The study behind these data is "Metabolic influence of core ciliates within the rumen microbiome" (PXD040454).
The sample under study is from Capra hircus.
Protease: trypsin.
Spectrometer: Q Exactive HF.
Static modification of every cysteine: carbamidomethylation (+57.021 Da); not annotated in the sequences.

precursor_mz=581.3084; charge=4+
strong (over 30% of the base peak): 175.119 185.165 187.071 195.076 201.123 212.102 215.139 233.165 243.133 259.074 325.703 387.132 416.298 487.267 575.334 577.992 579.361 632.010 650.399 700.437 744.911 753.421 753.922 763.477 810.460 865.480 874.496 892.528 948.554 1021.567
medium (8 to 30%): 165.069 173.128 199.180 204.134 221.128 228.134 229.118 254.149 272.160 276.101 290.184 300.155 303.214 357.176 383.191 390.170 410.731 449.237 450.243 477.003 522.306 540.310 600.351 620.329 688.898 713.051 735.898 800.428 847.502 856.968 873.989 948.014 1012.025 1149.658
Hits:
1. ADLEM[Oxidation]QIENLKEELAYLRK	almost certain
Modified residues: oxidation on M5
Calculated monoisotopic mass: 2321.1937 Da
Precursor error: +4.6 ppm
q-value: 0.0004
Observed mass: 2321.204 Da
Order taken from the database: A1-D2, N9-L10, R18-K19
Fragment matches:
187.071,b2
201.123,internal DL-CO
215.139,internal LE-CO
228.134,internal NL
229.118,internal DL
243.133,internal LE
272.160,a3
276.101,internal M[Oxidation]Q
290.184,y4(2+)
300.155,b3
303.214,y2
325.703,y5(2+)
357.176,internal IEN
390.170,internal LEM[Oxidation]
416.298,y3
540.310,y13(3+)
575.334,y9(2+)
579.361,y4
632.010,y15(3+)
650.399,y5
688.898,y11(2+)
744.911,y12-NH3(2+)
753.421,y12(2+)
753.922,y12(2+) iso1
763.477,y6
865.480,y14-NH3(2+)
873.989,y14(2+)
874.496,y14(2+) iso1
892.528,y7
1012.025,y16(2+)
1021.567,y8
1149.658,y9